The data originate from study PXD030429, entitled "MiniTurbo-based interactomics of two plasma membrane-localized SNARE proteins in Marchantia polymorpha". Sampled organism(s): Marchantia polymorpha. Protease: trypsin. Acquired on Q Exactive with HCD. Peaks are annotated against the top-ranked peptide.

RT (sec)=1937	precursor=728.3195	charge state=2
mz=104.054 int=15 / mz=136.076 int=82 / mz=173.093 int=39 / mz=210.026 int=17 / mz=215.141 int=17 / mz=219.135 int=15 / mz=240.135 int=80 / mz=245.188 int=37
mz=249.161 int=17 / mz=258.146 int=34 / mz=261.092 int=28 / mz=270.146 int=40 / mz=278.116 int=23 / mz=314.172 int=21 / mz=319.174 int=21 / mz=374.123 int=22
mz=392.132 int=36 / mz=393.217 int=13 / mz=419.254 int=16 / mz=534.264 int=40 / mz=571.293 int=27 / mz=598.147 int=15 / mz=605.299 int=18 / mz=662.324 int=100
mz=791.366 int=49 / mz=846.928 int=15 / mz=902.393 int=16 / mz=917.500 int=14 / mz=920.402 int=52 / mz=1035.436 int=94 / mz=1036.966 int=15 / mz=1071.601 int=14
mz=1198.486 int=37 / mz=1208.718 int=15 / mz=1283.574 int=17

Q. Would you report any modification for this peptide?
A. None.

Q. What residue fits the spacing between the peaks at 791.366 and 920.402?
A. Gap of 129.036 observed, consistent with residue mass 129.043 for glutamate (E).

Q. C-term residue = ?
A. Arginine, R.

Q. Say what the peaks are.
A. 319.174 -> y3 +SGR; 534.264 -> y5 +SQ; 605.299 -> y6 +A; 662.324 -> y7 +G; 791.366 -> y8 +E; 920.402 -> y9 +E; 1035.436 -> y10 +D; 1198.486 -> y11 +Y; 258.146 -> b3 +GSL; 902.393 -> y9-H2O; 240.135 -> b3-H2O; 374.123 -> int(DEE); 136.076 -> immonium Y

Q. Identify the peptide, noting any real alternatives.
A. GSLYDEEGASQSGR
Conf.: high, 99%

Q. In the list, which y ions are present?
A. y3, y5, y6, y7, y8, y9, y10 and y11.

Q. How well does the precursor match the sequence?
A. The error is -2.0 ppm relative to the theoretical m/z of 728.3210.

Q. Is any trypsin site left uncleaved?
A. No missed sites.

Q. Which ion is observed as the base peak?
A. At m/z 662.324 the ion is y7, which denotes the last 7 residues (GASQSGR), charge 1+.